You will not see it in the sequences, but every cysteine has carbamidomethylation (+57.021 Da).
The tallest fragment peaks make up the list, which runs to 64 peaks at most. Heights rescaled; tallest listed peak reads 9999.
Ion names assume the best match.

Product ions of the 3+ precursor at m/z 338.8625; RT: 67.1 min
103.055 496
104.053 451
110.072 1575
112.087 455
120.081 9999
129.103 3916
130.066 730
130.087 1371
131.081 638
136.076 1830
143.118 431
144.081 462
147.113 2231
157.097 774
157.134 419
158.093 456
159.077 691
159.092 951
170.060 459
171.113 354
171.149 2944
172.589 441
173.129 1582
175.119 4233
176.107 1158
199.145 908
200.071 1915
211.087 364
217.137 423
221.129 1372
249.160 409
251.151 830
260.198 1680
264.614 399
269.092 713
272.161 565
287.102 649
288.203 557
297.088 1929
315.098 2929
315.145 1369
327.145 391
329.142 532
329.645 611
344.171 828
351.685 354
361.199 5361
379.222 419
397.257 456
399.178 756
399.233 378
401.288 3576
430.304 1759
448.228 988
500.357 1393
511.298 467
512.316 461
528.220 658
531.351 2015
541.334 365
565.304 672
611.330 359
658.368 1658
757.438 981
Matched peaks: 147.113 -> y1+; 260.198 -> y2+; 397.257 -> y3+; 511.298 -> y4+; 658.368 -> y5+; 757.438 -> y6+; 379.222 -> y6++; 159.077 -> b2+; 129.103 -> y1-H2O+; 130.087 -> y1-NH3+; 131.081 -> a2+; 399.178 -> int FNH; 110.072 -> imm H; 120.081 -> imm F
Call: TGVVFNHLK (0.99)
Modified residues: none
Molecular formula: C47H75N13O12
Precursor mass error: -0.1 ppm
Explained intensity: 33%
Bonds covered: 7 of 8
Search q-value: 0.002
Source protein: DNA topoisomerase II binding protein 1 (TOPBP1, A0A1D5P3M9)
Protein positions: 63-71
Measured neutral mass: 1013.566 Da
Residues whose order the peaks leave open: T1-G2

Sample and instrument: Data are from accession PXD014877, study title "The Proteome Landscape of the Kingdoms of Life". Experimental condition: organism: Gallus gallus; fraction: high-pH fraction 7. The peptides come from proteins digested with trypsin. Data were collected with HCD fragmentation on Q Exactive.